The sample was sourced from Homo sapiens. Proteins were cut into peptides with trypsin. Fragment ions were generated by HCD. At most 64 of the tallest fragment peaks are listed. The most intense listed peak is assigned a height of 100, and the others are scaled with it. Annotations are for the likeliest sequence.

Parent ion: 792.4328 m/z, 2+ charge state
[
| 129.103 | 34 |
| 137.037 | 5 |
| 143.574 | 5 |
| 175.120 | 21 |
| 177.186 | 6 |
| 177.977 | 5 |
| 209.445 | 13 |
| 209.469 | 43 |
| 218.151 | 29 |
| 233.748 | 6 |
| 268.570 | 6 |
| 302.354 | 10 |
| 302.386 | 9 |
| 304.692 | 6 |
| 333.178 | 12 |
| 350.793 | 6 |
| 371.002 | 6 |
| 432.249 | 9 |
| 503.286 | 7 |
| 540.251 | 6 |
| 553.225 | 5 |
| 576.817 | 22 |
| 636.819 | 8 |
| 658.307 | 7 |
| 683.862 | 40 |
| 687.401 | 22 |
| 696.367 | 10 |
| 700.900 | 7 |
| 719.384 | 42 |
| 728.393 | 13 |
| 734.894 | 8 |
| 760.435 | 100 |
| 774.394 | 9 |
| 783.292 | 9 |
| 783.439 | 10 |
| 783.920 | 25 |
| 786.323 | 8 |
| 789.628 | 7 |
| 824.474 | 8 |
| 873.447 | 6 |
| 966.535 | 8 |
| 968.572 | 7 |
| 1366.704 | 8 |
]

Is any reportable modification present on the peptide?
Yes, list oxidation on M3.

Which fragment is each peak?
y2 +AK: 218.151
y3 +D: 333.178
y4 +V: 432.249
y5 +A: 503.286
y7 +AL: 687.401
y8 +H: 824.474
y10 +AA: 966.535
y14^2+: 728.393
b11^2+: 576.817
b13 +VD: 1366.704
b13^2+: 683.862
b14^2+ +A: 719.384
y1-H2O: 129.103
prec-CH4SO^2+: 760.435
prec-H2O^2+: 783.439
prec-NH3^2+: 783.920

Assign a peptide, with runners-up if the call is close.
KQM[+15.9949]LTAAHALAVDAK [0.99]

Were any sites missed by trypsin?
1, C-terminal to K1.

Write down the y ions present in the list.
y2, y3, y4, y5, y7, y8, y10 and y14.